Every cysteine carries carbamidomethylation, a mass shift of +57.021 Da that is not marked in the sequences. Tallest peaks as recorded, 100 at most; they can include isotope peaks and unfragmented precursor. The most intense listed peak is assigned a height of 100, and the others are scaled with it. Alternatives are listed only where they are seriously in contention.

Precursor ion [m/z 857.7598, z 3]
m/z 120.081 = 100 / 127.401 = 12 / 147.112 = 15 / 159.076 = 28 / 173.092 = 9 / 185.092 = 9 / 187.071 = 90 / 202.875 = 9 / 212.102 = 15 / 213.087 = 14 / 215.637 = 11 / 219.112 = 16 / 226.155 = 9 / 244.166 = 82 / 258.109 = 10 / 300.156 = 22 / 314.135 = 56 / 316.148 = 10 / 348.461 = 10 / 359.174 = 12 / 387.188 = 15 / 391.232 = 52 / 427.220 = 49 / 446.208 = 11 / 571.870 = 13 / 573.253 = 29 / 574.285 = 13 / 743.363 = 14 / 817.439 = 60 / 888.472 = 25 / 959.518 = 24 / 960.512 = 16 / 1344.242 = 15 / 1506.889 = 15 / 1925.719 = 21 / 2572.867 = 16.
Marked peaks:
120.08,imm F
187.07,b2
244.17,y2
817.44,y7
314.14,internal-PSE
391.23,y3
427.22,internal-PSEI
573.25,b6
159.08,a2
888.47,y8
959.52,y9
300.16,b3
219.11,internal-AF
387.19,b4
147.11,y1
743.36,b8
574.29,internal-PSEIF
316.15,internal-LSD
185.09,internal-PS
226.16,y2-H2O
173.09,internal-TA
Potential peptides: {"DALSDAVAFFQTASSTAAPSEIFPK": "probable"}
Molecular formula: C116H175N27O39; Error: +1.4 ppm; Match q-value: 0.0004

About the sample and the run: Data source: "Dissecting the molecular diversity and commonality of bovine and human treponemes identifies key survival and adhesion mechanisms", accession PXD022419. Experimental condition: organism: Treponema pedis; material: cell pellet. Enzyme: trypsin. Instrument | Q Exactive.